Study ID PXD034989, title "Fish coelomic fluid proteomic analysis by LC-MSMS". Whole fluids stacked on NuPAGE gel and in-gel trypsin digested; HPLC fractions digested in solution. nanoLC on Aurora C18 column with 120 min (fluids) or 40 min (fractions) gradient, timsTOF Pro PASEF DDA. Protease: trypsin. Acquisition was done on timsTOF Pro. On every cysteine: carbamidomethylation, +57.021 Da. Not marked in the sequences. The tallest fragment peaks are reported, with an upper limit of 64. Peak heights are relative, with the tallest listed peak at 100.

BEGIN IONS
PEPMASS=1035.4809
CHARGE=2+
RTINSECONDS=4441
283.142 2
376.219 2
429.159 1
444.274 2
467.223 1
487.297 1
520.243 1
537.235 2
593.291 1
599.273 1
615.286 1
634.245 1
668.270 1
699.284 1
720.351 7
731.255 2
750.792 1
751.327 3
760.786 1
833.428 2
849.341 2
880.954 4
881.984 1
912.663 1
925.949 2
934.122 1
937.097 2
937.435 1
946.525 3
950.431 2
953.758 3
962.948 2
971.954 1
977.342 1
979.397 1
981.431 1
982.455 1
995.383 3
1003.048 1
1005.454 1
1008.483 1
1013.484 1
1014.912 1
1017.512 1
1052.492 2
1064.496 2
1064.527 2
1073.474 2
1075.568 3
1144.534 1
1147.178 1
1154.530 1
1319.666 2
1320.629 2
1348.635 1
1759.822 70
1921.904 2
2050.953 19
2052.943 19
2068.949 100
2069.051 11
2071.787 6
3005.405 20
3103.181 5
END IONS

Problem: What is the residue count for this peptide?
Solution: Length: 17 residues.

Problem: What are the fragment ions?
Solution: [(376.219, "y3"), (720.351, "y6"), (833.428, "y7"), (946.525, "y8"), (1075.568, "y9"), (1759.822, "y15"), (537.235, "b4"), (751.327, "b6"), (995.383, "b8"), (634.245, "b5-H2O"), (283.142, "a2")]

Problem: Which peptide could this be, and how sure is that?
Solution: FYPEDVDEELIQESTQK (99%)

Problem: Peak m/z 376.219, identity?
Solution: The peak at m/z 376.219 is y3: the last 3 residues (TQK), charge 1+.

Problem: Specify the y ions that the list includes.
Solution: y3, y6, y7, y8, y9 and y15.

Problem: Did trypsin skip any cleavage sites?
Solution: Missed sites: 0.